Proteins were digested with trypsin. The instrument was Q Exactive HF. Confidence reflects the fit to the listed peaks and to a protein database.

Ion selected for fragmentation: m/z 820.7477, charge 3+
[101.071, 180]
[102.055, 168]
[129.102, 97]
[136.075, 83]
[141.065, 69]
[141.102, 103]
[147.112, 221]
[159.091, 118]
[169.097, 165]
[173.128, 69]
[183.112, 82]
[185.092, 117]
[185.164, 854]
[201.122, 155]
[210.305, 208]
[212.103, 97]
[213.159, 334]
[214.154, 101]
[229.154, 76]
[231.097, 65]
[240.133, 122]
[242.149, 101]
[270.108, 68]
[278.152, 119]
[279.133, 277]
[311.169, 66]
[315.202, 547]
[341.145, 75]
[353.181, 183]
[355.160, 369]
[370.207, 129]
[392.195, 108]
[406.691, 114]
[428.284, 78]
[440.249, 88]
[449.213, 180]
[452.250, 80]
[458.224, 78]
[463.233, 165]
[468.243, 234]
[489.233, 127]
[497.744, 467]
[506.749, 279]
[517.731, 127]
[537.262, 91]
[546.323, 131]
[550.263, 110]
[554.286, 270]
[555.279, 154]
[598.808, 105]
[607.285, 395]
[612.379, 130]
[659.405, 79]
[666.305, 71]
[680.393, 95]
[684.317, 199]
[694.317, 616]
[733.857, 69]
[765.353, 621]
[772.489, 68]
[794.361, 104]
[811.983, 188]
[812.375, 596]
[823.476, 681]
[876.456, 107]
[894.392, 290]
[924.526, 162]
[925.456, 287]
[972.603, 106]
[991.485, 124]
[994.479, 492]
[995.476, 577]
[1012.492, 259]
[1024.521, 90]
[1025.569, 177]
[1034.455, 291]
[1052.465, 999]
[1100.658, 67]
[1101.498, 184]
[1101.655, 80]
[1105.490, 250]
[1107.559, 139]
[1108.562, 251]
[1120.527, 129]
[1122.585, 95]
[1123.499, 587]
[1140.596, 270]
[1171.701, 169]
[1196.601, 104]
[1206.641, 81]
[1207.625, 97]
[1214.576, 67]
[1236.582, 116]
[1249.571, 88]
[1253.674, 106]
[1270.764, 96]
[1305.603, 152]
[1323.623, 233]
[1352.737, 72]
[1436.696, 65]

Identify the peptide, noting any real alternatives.
VIPAADLSEQISLAGTEASGTGNMK
ID confidence: almost certain
Not ruled out: none in contention

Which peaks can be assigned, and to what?
101.071: imm(Q)
102.055: imm(E)
129.102: y(1)-H2O
147.112: y(1)
185.164: a(2)
213.159: b(2)
240.133: internal-PAA
242.149: internal-LAG
278.152: y(2)
355.160: internal-PAAD
392.195: y(3)
449.213: y(4)
458.224: internal-LSEQ
468.243: internal-PAADL
517.731: y(11)-H2O²⁺
550.263: y(5)
555.279: internal-PAADLS
607.285: y(6)
680.393: b(7)
694.317: y(7)
765.353: y(8)
894.392: y(9)
1024.521: b(10)
1034.455: y(11)-H2O
1052.465: y(11)
1105.490: y(12)-H2O
1123.499: y(12)
1206.641: b(12)-H2O
1207.625: b(12)-NH3
1236.582: y(13)
1305.603: y(14)-H2O
1323.623: y(14)
1436.696: y(15)

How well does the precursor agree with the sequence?
Error in ppm: 0.0 (calculated m/z 820.7477).

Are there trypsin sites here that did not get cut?
No site was missed.